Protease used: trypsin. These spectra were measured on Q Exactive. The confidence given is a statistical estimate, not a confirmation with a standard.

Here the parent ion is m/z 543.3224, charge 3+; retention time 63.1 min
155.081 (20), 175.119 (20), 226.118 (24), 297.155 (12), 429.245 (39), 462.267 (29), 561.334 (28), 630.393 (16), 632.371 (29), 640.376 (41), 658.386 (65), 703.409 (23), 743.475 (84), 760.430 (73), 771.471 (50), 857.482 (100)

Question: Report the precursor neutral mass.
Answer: The m/z less the proton mass (1.00728), all multiplied by 3, is 1626.945 Da.

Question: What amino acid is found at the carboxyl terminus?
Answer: The residue is arginine (R).

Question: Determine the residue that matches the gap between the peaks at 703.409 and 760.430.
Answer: Subtraction gives 57.021, which matches the residue mass of glycine (G) (57.021).

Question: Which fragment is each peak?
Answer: 155.081 int. PG, 175.119 y1, 226.118 int. PGA, 297.155 int. PGAA, 429.245 y9 2+, 462.267 y4, 561.334 y5, 630.393 a6, 632.371 y6, 640.376 b6-H2O, 658.386 b6, 703.409 y7, 743.475 a7, 760.430 y8, 771.471 b7, 857.482 y9

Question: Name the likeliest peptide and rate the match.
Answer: RTLLSSIPGAAVTSVR - very strong, 99%

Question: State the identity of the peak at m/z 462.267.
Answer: mz=462.267; ion=y4; description=the last 4 residues (TSVR), charge 1+

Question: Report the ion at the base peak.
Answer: The ion y9 gives the peak at m/z 857.482; it corresponds to the last 9 residues (PGAAVTSVR), charge 1+.

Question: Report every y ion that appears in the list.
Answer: y1, y4, y5, y6, y7, y8 and y9.